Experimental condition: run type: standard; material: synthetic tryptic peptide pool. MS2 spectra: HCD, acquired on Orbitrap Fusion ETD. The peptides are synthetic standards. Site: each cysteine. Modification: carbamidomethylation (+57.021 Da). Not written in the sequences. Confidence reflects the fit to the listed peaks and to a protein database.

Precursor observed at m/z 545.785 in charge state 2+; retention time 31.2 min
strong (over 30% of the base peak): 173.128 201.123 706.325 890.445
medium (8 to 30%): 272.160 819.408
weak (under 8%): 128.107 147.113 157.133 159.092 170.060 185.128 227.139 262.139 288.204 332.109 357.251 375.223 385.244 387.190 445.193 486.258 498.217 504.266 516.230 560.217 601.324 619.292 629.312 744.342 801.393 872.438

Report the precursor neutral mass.
1089.555 Da; that is (m/z − 1.00728) times 2.

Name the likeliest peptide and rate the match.
SIAISDELDK
Confidence: 0.99

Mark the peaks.
147.113 y(1) | 157.133 internal IA-CO | 173.128 a(2) | 185.128 internal IA | 201.123 b(2) | 262.139 y(2) | 272.160 b(3) | 332.109 internal SDE | 357.251 a(4) | 375.223 y(3) | 385.244 b(4) | 387.190 internal AISD | 445.193 internal ISDE | 486.258 y(4)-H2O | 504.266 y(4) | 619.292 y(5) | 706.325 y(6) | 801.393 y(7)-H2O | 819.408 y(7) | 872.438 y(8)-H2O | 890.445 y(8)

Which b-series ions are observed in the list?
b2, b3 and b4.

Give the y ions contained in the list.
y1, y2, y3, y4, y5, y6, y7 and y8.

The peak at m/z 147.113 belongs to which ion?
That's y(1) at m/z 147.113, in other words the last residue (K), charge 1+.